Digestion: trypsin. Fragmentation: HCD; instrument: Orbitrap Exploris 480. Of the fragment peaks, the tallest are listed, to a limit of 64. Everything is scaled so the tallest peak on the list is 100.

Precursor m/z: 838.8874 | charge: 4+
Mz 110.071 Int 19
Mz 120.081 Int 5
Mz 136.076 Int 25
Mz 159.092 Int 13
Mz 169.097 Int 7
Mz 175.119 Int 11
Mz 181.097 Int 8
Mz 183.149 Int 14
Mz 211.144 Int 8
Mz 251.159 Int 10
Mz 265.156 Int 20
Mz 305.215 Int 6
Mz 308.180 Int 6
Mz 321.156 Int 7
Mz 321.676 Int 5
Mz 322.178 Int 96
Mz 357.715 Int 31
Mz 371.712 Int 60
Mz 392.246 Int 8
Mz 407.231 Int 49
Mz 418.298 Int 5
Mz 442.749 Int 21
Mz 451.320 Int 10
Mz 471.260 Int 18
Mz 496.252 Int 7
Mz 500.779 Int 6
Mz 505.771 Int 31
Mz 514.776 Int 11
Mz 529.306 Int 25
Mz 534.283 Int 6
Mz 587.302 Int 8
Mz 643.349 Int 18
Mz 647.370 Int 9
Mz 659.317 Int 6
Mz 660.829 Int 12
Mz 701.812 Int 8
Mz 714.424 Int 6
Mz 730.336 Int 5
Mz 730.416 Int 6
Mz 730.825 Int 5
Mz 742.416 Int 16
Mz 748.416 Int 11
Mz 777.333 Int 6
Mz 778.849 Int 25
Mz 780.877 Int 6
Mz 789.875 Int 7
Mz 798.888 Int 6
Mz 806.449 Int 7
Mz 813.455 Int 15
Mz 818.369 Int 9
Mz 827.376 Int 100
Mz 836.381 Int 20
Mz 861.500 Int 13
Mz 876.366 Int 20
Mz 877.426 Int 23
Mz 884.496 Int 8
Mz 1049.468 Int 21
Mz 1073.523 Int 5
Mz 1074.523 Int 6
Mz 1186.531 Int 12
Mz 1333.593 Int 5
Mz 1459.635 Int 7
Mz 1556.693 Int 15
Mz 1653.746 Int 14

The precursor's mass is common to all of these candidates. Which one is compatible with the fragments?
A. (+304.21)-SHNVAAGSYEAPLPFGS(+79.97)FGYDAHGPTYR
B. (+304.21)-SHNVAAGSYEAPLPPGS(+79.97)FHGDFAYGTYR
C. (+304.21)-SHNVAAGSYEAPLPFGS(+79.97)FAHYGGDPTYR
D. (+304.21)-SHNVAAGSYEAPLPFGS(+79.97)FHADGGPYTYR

The answer is B, (+304.21)-SHNVAAGSYEAPLPPGS(+79.97)FHGDFAYGTYR.

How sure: 0.99
Fragment annotation:
175.119  y1 +R
496.252  y4 +GTY
659.317  y5 +Y
877.426  y7 +FA
1049.468  y9 +GD
1186.531  y10 +H
1333.593  y11 +F
876.366  y15^2
392.246  b1 +(+304.21)-S
529.306  b2 +H
265.156  b2^2
643.349  b3 +N
322.178  b3^2
742.416  b4 +V
371.712  b4^2
813.455  b5 +A
407.231  b5^2
884.496  b6 +A
442.749  b6^2
471.260  b7^2 +G
514.776  b8^2 +S
660.829  b10^2 +YE
321.156  y2-NH3
701.812  y12-H3PO4^2
1459.635  y13-H3PO4
1556.693  y14-H3PO4
778.849  y14-H3PO4^2
1653.746  y15-H3PO4
827.376  y15-H3PO4^2
505.771  b8-H2O^2
587.302  b9-H2O^2
714.424  a4
169.097  internal-AP
183.149  internal-PL-CO
211.144  internal-PL
110.071  Imm-H
120.081  Imm-F
136.076  Imm-Y
305.215  tag ion